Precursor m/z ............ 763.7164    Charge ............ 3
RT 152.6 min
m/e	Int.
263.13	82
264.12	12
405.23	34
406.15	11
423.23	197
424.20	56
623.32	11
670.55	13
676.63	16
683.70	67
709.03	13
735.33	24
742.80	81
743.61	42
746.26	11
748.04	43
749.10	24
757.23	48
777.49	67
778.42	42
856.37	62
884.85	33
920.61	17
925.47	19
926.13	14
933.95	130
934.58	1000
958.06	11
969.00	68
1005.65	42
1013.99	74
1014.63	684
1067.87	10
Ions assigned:
423.23,y3
933.95,b15²⁺
263.13,y2
1013.99,b16²⁺
683.70,b10²⁺
777.49,y7
856.37,b13²⁺
424.20,y3 M+1
757.23,b11²⁺
748.04,b11-H2O²⁺
778.42,y7 M+1
405.23,y3-H2O
406.15,y3-H2O M+1
Best candidate: (tmt)-HVVFTAETHNFPTGVC(cam)PF
Estimated confidence: highly likely
Next best: -
PTMs: a TMT 6/10/11-plex tag on the N-terminus and carbamidomethylation on C16 | Elemental formula: C103[13C]4H154N25[15N]O28S | Mass error: +1.0 ppm | Backbone bonds with an ion: 5 of 17 | Organism: Homo sapiens | Order not fixed by the main ion series: H1-N10, P12-T13, G14-V15, P17-F18

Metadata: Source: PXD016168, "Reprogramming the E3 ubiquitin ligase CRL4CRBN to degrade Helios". The sample analysed here came from Homo sapiens. The sample was digested using trypsin. Acquired on Orbitrap Fusion Lumos with CID. The fragment scans are low resolution (about ±0.5 m/z).